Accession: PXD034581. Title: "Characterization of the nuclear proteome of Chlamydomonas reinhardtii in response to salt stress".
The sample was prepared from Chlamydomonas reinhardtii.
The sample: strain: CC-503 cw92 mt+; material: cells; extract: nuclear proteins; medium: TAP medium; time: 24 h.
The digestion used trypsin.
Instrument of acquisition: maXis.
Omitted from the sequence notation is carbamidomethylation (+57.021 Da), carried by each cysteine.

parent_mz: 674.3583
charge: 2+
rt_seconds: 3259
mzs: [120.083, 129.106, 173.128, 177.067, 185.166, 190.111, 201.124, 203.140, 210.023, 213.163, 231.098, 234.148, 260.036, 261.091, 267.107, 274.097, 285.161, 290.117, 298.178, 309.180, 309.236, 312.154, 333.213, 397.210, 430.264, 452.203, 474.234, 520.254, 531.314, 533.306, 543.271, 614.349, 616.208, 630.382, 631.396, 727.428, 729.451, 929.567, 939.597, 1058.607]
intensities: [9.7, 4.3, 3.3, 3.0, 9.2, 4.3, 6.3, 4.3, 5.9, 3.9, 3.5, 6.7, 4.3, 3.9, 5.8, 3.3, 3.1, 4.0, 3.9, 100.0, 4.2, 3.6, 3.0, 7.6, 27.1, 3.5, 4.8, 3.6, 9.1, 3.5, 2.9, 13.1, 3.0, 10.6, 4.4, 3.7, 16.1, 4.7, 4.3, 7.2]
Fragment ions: {"y2": 234.148, "y3": 333.213, "y4": 430.264, "y5": 531.314, "y6": 630.382, "y7": 729.451, "y9": 929.567, "y10": 1058.607, "b3": 290.117, "int. VTP": 298.178}
Possible sequences:
#1 TGMESLVVTPVSK - 99%
Chemical formula: C58H102N14O20S; Calculated monoisotopic mass: 1346.7116 Da; Intensity explained: 28%; Bond coverage: 8 of 12; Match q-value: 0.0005; From protein: RNA helicase (CHLRE_07g349100v5, A0A2K3DL77); Residues: 818-830; Taxon: Chlamydomonas reinhardtii; Stretches of unproven order: T1-M3, S5-L6, S12-K13